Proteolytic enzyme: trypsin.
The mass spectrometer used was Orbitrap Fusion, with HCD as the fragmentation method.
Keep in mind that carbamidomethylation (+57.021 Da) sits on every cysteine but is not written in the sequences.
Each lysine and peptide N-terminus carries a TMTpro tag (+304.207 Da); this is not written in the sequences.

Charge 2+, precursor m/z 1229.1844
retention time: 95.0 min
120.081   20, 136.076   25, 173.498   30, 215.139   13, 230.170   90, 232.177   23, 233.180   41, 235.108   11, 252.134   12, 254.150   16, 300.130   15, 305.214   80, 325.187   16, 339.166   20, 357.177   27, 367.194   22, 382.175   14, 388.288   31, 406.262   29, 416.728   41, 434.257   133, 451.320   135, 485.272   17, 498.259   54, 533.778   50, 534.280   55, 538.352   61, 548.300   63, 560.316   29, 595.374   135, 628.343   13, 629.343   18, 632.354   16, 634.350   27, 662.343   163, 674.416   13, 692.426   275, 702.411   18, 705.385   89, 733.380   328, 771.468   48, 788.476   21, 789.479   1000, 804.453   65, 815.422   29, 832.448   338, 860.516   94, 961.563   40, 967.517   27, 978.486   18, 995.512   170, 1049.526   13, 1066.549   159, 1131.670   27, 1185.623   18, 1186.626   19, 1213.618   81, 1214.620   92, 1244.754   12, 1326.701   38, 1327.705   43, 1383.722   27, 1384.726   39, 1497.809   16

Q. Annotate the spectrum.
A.
* 451.320 = y1 +K
* 538.352 = y2 +S
* 595.374 = y3 +G
* 692.426 = y4 +P
* 789.479 = y5 +P
* 860.516 = y6 +A
* 961.563 = y7 +T
* 1131.670 = y9 +GL
* 1244.754 = y10 +L
* 434.257 = b1 +E
* 548.300 = b2 +N
* 662.343 = b3 +N
* 733.380 = b4 +A
* 832.448 = b5 +V
* 995.512 = b6 +Y
* 1066.549 = b7 +A
* 1213.618 = b8 +F
* 1326.701 = b9 +L
* 1383.722 = b10 +G
* 674.416 = y4-18
* 771.468 = y5-18
* 804.453 = y13-18^2+
* 815.422 = b5-17
* 978.486 = b6-17
* 1049.526 = b7-17
* 406.262 = a1
* 634.350 = a3
* 705.385 = a4
* 967.517 = a6
* 1185.623 = a8
* 215.139 = internal LT
* 235.108 = internal YA
* 252.134 = internal PPG
* 300.130 = internal NNA
* 339.166 = internal PPGS
* 382.175 = internal YAF
* 120.081 = immonium F
* 136.076 = immonium Y
* 305.214 = tag ion
* 1186.626 = a8 M+1
* 1214.620 = b8 M+1
* 1327.705 = b9 M+1
* 1384.726 = b10 M+1

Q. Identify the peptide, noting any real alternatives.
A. ENNAVYAFLGLTAPPGSK
Confidence: 0.99

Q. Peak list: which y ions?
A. y1, y2, y3, y4, y5, y6, y7, y9 and y10.

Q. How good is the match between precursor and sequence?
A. Referenced to the computed m/z of 1229.1853, the error is -0.7 ppm.